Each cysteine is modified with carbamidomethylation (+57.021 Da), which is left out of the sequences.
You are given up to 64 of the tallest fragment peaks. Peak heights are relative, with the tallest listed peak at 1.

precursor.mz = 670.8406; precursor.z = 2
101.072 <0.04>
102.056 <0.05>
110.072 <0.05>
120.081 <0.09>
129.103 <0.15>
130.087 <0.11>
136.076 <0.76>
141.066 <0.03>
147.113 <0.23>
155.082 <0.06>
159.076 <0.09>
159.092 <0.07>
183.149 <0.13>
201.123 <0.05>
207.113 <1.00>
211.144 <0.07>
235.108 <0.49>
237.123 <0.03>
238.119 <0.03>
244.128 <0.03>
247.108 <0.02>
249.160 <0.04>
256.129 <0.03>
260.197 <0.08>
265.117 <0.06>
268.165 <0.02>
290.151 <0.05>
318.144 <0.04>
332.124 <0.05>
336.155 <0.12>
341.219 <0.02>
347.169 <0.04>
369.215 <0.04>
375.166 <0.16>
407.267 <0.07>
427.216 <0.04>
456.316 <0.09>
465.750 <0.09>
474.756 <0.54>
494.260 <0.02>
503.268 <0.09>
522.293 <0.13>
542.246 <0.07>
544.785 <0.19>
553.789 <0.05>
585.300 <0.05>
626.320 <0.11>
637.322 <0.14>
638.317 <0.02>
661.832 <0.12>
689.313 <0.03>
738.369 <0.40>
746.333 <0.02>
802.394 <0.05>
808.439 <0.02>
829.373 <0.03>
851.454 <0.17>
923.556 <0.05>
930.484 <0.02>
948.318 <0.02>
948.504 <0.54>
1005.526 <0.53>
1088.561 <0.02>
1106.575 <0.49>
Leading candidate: AYTGPLTDDFIK [0.99]
PTMs: none; Formula: C62H93N13O20; Theoretical neutral mass: 1339.6660 Da; Precursor error: +0.5 ppm; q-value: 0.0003; Observed mass: 1339.667 Da
Fragment annotation: {"y1": 147.11, "y2": 260.20, "y3": 407.27, "y4": 522.29, "y5": 637.32, "y6": 738.37, "y7": 851.45, "y8": 948.50, "y8^2": 474.76, "y9": 1005.53, "y9^2": 503.27, "y10": 1106.58, "y10^2": 553.79, "b2": 235.11, "b3": 336.16, "y1-18": 129.10, "y1-17": 130.09, "y8-18^2": 465.75, "y9-18^2": 494.26, "y10-18": 1088.56, "y10-18^2": 544.79, "y11-18^2": 626.32, "b3-18": 318.14, "b4-18": 375.17, "b6-18": 585.30, "a2": 207.11, "precursor-18^2": 661.83, "internal TG-18": 141.07, "internal GP": 155.08, "internal TG": 159.08, "internal PL-28": 183.15, "internal PL": 211.14, "internal YT-28": 237.12, "internal TGP-18": 238.12, "internal YT-18": 247.11, "internal TGP": 256.13, "internal YT": 265.12, "internal GPL": 268.17, "internal TGPL": 369.22, "internal PLTD": 427.22, "internal PLTDD": 542.25, "internal PLTDDF": 689.31, "F immonium": 120.08, "Y immonium": 136.08}

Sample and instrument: Proteolytic enzyme: trypsin. Which instrument? Q Exactive Plus.